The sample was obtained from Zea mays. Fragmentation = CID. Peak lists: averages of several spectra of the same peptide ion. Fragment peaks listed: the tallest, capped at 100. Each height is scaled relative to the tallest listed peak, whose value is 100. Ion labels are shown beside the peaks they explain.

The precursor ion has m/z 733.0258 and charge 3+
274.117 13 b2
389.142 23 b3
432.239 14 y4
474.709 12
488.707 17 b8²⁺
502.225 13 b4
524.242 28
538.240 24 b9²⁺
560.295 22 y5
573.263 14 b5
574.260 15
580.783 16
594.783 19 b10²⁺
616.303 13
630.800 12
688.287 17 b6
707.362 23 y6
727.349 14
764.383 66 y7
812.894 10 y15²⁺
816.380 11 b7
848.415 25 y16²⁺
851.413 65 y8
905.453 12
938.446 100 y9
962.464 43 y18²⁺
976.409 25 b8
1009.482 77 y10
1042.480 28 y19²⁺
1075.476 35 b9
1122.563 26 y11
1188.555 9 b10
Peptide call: IC[Carbamidomethyl]DLADKC[Carbamidomethyl]VLASSGFQGDIK
Match probability: 99%
Close rivals: none close
Modified residues: carbamidomethylation on C2 and carbamidomethylation on C8
Molecular formula: C93H153N25O32S2
Matched intensity: 85%
Bond coverage: 16 of 19